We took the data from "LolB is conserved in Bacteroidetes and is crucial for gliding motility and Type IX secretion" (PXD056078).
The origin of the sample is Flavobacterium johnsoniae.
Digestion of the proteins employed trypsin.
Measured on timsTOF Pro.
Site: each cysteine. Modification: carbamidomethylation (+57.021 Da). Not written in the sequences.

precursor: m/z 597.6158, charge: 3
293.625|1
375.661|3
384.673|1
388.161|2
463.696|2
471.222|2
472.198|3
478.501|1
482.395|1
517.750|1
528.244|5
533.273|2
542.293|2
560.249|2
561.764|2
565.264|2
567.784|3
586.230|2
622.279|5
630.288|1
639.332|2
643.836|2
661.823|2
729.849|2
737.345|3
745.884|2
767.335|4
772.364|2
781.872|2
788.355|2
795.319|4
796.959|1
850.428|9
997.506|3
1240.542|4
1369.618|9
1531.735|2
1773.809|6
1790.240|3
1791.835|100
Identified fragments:
737.345,y6
850.428,y7 +L
997.506,y8 +F
567.784,y9++ +H
472.198,b4
293.625,b5++ +N
1240.542,b11
533.273,y4-H2O
Possible peptides: {"QHS(-h2o)HNAHFLADQFEK": "30%"}
Measured neutral mass: 1789.826 Da